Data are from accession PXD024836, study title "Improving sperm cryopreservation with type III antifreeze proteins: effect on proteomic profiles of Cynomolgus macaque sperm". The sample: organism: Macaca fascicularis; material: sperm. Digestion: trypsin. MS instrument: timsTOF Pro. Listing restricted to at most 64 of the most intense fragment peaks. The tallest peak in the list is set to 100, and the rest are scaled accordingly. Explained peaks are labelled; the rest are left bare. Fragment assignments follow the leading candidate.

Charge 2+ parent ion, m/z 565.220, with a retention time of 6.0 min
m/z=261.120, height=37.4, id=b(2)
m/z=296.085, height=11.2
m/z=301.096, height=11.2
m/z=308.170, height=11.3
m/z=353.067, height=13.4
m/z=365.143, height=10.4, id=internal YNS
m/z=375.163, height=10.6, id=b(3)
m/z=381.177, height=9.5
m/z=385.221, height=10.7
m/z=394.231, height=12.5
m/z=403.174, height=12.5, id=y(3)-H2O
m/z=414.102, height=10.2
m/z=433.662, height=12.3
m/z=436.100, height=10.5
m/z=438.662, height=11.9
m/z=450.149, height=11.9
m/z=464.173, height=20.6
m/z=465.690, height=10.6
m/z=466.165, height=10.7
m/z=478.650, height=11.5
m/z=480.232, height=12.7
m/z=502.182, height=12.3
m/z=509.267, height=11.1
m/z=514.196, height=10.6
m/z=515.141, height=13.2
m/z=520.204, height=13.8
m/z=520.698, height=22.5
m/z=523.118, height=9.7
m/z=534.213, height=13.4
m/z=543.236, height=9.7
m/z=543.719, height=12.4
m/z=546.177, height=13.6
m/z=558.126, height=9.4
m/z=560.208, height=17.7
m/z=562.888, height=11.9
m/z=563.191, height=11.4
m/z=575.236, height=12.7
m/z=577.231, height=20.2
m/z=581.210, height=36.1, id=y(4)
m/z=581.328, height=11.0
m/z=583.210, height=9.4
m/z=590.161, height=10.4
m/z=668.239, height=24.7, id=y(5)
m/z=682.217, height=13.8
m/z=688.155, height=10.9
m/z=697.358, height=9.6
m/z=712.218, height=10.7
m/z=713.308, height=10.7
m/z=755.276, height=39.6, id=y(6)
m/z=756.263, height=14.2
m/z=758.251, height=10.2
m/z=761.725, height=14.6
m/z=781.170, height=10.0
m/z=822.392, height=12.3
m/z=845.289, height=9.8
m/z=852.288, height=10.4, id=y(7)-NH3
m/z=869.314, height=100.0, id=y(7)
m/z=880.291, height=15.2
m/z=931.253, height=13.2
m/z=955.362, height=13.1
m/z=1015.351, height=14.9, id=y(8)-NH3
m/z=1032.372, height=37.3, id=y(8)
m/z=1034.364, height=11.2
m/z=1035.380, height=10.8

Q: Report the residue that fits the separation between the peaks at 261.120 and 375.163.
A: Gap of 114.043 observed, consistent with residue mass 114.043 for asparagine (N).

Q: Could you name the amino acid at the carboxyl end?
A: It is lysine (K).

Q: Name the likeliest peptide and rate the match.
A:
#1 PYNSSC[+57.0215]C[+57.0215]NK, probability 99%

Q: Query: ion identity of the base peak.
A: Assignment for m/z 869.314: y(7), i.e. the last 7 residues (NSSCCNK), charge 1+.